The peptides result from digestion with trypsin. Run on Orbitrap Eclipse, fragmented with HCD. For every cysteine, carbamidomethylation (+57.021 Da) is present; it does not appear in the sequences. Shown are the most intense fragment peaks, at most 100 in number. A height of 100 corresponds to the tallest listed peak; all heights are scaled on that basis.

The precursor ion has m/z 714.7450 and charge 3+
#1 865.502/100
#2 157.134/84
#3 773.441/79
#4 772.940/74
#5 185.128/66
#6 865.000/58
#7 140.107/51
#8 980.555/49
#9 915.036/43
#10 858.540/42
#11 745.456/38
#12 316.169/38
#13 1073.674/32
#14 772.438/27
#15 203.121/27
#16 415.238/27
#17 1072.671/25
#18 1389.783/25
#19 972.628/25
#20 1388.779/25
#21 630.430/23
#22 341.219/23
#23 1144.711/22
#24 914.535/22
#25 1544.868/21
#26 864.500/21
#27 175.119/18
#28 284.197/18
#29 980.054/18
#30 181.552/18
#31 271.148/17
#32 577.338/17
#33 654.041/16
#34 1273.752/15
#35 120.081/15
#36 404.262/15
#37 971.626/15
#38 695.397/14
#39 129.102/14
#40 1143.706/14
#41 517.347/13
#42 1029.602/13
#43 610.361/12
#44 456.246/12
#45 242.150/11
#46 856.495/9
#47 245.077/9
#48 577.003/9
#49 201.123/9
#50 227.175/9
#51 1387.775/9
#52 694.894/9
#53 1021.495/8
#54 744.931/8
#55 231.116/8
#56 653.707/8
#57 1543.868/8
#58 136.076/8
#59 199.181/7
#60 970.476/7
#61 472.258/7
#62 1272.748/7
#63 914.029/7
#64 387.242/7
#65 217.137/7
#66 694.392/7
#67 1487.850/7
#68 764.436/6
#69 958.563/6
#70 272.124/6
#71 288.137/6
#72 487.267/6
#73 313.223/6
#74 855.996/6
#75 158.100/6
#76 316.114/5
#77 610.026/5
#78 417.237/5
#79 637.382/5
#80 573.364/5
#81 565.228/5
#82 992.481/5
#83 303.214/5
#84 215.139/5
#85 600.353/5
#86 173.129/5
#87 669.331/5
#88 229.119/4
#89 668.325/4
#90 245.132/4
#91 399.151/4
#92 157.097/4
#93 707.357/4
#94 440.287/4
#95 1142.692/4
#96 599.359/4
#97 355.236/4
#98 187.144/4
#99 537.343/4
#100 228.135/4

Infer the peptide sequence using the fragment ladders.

Precursor m/z 714.7450, charge 3+, neutral mass 2141.213 Da.

y series (read from the C-terminus; start 19.018, water plus a proton):
y1 175.119: +156.101 = R
y2 303.214: +128.095 = K
y3 404.262: +101.048 = T
y4 517.347: +113.085 = L/I
y5 630.430: +113.083 = L/I
y6 745.456: +115.026 = D
y7 858.540: +113.084 = L/I
y8 971.626: +113.086 = L/I
y9 1072.671: +101.045 = T
y10 1143.706: +71.035 = A
y11 1272.748: +129.042 = E
y12 1387.775: +115.027 = D
y ion 1543.868: +156.093 = perhaps R, or G + V (order unknown)
Going from the last y ion to the whole peptide (MH+): 598.35 = residues left unassigned

Starting from a proton (1.007), the b series reads from the N-terminus:
b2 185.128: +184.121 = perhaps A + L/I (order unknown)
b3 316.169: +131.041 = M
b4 415.238: +99.069 = V
b ion 599.359: +184.121 = perhaps A + L/I (order unknown)

What the steps support is <gap 184.121>MV<gap 184.121><gap 156.093>DEATLLDLLTKR; they leave the rest open. L stands for leucine or isoleucine, which have the same mass.

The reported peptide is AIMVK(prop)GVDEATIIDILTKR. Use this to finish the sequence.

- AI: calculated 184.121, observed 184.121
- K(prop): calculated 184.121, observed 184.121
- GV: calculated 156.090, observed 156.093
Peptide mass: 2141.213 Da (calculated).

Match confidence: 90%
Ions assigned: [(157.134, "a2"), (185.128, "b2"), (858.540, "y7"), (745.456, "y6"), (316.169, "b3"), (1073.674, "y9 13C"), (772.438, "y14 2+"), (415.238, "b4"), (1072.671, "y9"), (630.430, "y5"), (341.219, "internal VK(prop)G"), (864.500, "y15 2+"), (175.119, "y1"), (404.262, "y3"), (971.626, "y8"), (695.397, "y12 2+ 13C2"), (1143.706, "y10"), (517.347, "y4"), (456.246, "internal K(prop)GVD"), (1387.775, "y12"), (694.894, "y12 2+ 13C"), (1543.868, "y14"), (472.258, "internal MVK(prop)G"), (1272.748, "y11"), (914.029, "y16 2+"), (387.242, "a4"), (694.392, "y12 2+"), (272.124, "internal GVD"), (316.114, "internal DEA"), (303.214, "y2"), (440.287, "internal VK(prop)GV"), (599.359, "b5")]